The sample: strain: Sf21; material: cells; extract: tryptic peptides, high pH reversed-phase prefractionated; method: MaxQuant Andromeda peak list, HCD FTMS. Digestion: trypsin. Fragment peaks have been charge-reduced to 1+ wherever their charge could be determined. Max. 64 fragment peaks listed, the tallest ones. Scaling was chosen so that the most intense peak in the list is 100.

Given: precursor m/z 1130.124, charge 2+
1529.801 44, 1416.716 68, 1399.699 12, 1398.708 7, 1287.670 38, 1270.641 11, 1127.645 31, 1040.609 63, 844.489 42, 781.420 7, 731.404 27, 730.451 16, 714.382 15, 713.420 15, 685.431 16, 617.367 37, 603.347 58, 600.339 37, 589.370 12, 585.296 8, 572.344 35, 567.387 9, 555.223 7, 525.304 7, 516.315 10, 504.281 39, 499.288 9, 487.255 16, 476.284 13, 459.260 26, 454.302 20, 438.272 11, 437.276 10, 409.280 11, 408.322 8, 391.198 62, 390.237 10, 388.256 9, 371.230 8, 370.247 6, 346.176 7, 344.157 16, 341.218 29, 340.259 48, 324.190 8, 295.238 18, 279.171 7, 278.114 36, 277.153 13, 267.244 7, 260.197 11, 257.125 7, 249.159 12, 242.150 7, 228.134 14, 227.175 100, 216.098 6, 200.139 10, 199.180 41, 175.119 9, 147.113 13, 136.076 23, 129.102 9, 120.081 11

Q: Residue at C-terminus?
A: That is lysine (K).

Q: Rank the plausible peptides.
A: ILLYNLIEC(cam)SPVLQSQQIK [high]

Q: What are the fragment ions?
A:
- 129.102: y1-H2O
- 136.076: imm(Y)
- 147.113: y1
- 199.180: a2
- 200.139: int(NL-CO)
- 216.098: int(QS)
- 227.175: b2
- 228.134: int(NL)
- 242.150: int(LQ)
- 249.159: int(LY-CO)
- 257.125: int(QQ)
- 260.197: y2
- 277.153: int(LY)
- 278.114: int(YN)
- 340.259: b3
- 341.218: int(NLI)
- 344.157: int(QSQ)
- 370.247: y3-H2O
- 371.230: y3-NH3
- 388.256: y3
- 390.237: int(LLY)
- 391.198: int(LYN)
- 438.272: int(PVLQ)
- 499.288: y4-NH3
- 504.281: int(LLYN)
- 516.315: y4
- 525.304: int(PVLQS)
- 589.370: a5
- 600.339: b5-NH3
- 603.347: y5
- 617.367: b5
- 713.420: b6-NH3
- 714.382: y6-NH3
- 730.451: b6
- 731.404: y6
- 844.489: y7
- 1040.609: y9
- 1127.645: y10
- 1270.641: y11-NH3
- 1287.670: y11
- 1399.699: y12-NH3
- 1416.716: y12
- 1529.801: y13